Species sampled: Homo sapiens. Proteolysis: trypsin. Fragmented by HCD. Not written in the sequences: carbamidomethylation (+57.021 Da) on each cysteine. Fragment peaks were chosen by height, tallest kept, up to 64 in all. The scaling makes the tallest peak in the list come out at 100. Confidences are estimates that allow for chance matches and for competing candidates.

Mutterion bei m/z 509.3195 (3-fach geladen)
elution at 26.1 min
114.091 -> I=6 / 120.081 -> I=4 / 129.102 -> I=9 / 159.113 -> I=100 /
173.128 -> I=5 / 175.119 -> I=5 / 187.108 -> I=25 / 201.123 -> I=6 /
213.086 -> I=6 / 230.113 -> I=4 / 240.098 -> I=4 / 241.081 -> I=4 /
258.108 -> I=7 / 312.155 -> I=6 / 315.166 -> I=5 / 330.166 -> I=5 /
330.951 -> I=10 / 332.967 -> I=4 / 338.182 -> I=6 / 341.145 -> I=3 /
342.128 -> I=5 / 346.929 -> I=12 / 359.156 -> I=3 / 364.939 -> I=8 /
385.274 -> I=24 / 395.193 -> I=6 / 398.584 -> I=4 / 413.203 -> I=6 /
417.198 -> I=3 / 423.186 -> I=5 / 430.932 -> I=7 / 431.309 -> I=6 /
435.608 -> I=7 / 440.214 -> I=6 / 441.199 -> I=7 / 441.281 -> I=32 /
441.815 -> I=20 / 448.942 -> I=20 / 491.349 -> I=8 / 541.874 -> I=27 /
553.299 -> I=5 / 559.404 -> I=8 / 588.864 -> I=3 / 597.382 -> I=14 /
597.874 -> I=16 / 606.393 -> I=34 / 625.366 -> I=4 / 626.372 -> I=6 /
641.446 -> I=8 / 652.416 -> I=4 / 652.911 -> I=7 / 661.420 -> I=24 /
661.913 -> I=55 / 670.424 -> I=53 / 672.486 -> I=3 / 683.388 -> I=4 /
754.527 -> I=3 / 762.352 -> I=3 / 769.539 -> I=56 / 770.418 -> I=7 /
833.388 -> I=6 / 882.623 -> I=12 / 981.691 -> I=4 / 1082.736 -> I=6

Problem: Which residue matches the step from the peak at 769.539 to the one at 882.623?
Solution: Peak-to-peak difference 113.084; matches leucine or isoleucine (L/I), residue mass 113.084.

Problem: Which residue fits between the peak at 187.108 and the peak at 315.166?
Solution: It works out to 128.058, which fits glutamine (Q) (residue mass 128.059).

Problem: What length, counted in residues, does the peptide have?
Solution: Residues: 13.

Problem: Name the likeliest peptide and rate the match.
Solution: SVQETVLPIKKRK - very strong

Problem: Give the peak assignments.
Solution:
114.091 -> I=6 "unassigned" / 120.081 -> I=4 "unassigned" / 129.102 -> I=9 "y1-H2O" / 159.113 -> I=100 "a2" /
173.128 -> I=5 "TV-CO internal" / 175.119 -> I=5 "unassigned" / 187.108 -> I=25 "b2" / 201.123 -> I=6 "TV internal" /
213.086 -> I=6 "unassigned" / 230.113 -> I=4 "QE-CO internal" / 240.098 -> I=4 "QE-H2O internal" / 241.081 -> I=4 "unassigned" /
258.108 -> I=7 "QE internal" / 312.155 -> I=6 "ETV-H2O internal" / 315.166 -> I=5 "b3" / 330.166 -> I=5 "ETV internal" /
330.951 -> I=10 "unassigned" / 332.967 -> I=4 "unassigned" / 338.182 -> I=6 "unassigned" / 341.145 -> I=3 "QET-H2O internal" /
342.128 -> I=5 "unassigned" / 346.929 -> I=12 "unassigned" / 359.156 -> I=3 "QET internal" / 364.939 -> I=8 "unassigned" /
385.274 -> I=24 "y6^2" / 395.193 -> I=6 "unassigned" / 398.584 -> I=4 "unassigned" / 413.203 -> I=6 "unassigned" /
417.198 -> I=3 "unassigned" / 423.186 -> I=5 "unassigned" / 430.932 -> I=7 "unassigned" / 431.309 -> I=6 "y3" /
435.608 -> I=7 "unassigned" / 440.214 -> I=6 "unassigned" / 441.199 -> I=7 "unassigned" / 441.281 -> I=32 "unassigned" /
441.815 -> I=20 "y7^2" / 448.942 -> I=20 "unassigned" / 491.349 -> I=8 "y8^2" / 541.874 -> I=27 "y9^2" /
553.299 -> I=5 "unassigned" / 559.404 -> I=8 "y4" / 588.864 -> I=3 "unassigned" / 597.382 -> I=14 "unassigned" /
597.874 -> I=16 "unassigned" / 606.393 -> I=34 "y10^2" / 625.366 -> I=4 "unassigned" / 626.372 -> I=6 "unassigned" /
641.446 -> I=8 "unassigned" / 652.416 -> I=4 "unassigned" / 652.911 -> I=7 "unassigned" / 661.420 -> I=24 "y11-H2O^2" /
661.913 -> I=55 "y11-NH3^2" / 670.424 -> I=53 "y11^2" / 672.486 -> I=3 "y5" / 683.388 -> I=4 "unassigned" /
754.527 -> I=3 "unassigned" / 762.352 -> I=3 "unassigned" / 769.539 -> I=56 "y6" / 770.418 -> I=7 "unassigned" /
833.388 -> I=6 "unassigned" / 882.623 -> I=12 "y7" / 981.691 -> I=4 "y8" / 1082.736 -> I=6 "y9"

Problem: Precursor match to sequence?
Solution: theoretical_mz=509.3190; error=+1.0 ppm.

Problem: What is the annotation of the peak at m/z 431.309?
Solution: m/z 431.309 = y3; the last 3 residues (KRK), charge 1+.